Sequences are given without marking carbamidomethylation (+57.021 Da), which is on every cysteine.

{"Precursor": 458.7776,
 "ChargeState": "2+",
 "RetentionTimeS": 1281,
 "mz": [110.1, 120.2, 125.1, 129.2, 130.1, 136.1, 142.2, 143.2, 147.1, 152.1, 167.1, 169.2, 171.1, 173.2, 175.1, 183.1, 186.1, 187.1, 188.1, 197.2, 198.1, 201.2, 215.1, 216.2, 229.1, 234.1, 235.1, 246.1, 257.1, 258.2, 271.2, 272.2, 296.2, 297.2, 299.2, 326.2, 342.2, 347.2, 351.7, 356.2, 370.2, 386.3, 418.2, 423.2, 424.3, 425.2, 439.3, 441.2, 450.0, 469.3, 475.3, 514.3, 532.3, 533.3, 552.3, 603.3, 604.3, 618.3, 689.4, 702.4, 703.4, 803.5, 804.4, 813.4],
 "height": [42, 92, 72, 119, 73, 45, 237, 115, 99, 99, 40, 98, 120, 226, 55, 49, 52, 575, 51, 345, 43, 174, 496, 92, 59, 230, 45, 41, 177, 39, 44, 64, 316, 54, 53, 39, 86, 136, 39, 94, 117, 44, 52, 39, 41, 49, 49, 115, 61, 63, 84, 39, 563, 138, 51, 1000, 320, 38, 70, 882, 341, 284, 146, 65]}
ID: LTVAGGAISK [99%]
Modified residues: none | Chemical formula: C40H73N11O13 | Mass error: +1.9 ppm | Protein match: Titin (TTN, Q8WZ42) | Residues: 2615-2624 | Taxon: Homo sapiens | Measured neutral mass: 915.541 Da
Fragment assignments: 129.2 y1-H2O; 147.1 y1; 187.1 a2; 197.2 b2-H2O; 215.1 b2; 234.1 y2; 296.2 b3-H2O; 347.2 y3; 351.7 y8++; 418.2 y4; 424.3 b5-H2O; 475.3 y5; 514.3 y6-H2O; 532.3 y6; 533.3 y6 iso1; 552.3 b7-H2O; 603.3 y7; 604.3 y7 iso1; 702.4 y8; 703.4 y8 iso1; 803.5 y9; 804.4 y9 iso1

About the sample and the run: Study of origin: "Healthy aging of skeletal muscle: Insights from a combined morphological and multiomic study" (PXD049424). Sample organism: Homo sapiens. Recorded for this sample: material: skeletal muscle biopsy; clinical group: healthy (no neuromuscular disorder); extract: whole tissue protein lysate, tryptic digest. Proteins were digested with trypsin. Note that the data were acquired on Orbitrap Fusion Lumos with HCD fragmentation. Fragment tolerance: 0.5 m/z.